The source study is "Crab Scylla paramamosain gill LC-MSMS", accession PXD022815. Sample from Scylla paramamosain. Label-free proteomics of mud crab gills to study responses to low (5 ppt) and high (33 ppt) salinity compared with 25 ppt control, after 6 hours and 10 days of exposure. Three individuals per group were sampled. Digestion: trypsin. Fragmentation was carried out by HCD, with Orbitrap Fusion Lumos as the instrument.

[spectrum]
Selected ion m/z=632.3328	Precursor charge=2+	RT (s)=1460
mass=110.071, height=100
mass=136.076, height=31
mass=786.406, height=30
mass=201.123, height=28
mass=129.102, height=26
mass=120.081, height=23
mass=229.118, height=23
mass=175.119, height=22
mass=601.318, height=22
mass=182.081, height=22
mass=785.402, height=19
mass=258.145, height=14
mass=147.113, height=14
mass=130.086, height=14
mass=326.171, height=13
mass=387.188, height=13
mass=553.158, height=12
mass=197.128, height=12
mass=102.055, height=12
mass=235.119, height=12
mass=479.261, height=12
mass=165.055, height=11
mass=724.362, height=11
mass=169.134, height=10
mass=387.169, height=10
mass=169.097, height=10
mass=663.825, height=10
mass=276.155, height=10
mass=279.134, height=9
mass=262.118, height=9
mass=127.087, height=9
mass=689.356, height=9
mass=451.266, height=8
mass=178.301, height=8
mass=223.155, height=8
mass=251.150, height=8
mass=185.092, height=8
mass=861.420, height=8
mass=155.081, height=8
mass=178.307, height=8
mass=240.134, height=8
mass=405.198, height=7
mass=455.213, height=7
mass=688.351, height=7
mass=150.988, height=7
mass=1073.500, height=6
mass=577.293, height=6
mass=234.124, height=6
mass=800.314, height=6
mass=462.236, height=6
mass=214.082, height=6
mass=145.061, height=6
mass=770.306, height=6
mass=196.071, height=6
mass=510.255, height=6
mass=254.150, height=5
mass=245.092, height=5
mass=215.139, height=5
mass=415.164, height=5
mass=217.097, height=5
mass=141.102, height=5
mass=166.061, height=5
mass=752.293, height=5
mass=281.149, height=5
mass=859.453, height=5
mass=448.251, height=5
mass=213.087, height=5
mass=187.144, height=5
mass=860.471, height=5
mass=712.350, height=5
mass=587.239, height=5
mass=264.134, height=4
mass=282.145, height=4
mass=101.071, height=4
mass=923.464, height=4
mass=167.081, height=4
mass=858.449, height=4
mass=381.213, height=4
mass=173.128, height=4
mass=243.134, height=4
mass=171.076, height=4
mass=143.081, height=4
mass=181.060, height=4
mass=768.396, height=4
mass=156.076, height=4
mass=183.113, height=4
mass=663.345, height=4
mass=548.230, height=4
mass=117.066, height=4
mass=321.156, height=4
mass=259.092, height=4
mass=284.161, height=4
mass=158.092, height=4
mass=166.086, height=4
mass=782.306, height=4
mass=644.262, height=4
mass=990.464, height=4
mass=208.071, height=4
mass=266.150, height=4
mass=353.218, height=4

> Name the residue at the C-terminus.
Residue: lysine (K).

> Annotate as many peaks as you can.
{"y1": 147.113, "y2": 276.155, "y3": 405.198, "y5": 601.318, "y6": 688.351, "y7": 785.402, "b2": 229.118, "b4": 479.261, "b6": 663.345, "y1-H2O": 129.102, "y1-NH3": 130.086, "y2-H2O": 258.145, "y3-H2O": 387.188, "a2": 201.123, "a4": 451.266, "int. PSP-H2O": 264.134, "int. SPV-H2O": 266.150, "int. PSP": 282.145, "int. SPV": 284.161, "int. PVE": 326.171, "int. PSPV": 381.213, "int. PVEE": 455.213, "int. PSPVE": 510.255, "imm. E": 102.055, "imm. H": 110.071}

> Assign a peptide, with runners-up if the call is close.
DLLHPSPVEEK
Certainty: almost certain, 99%

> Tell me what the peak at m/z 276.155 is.
For m/z 276.155, the assignment is y2: the last 2 residues (EK), charge 1+.

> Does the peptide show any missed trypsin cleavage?
Zero missed sites.

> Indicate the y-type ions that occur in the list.
y1, y2, y3, y5, y6 and y7.

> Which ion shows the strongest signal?
What appears at m/z 110.071 is imm. H, namely the immonium ion of histidine.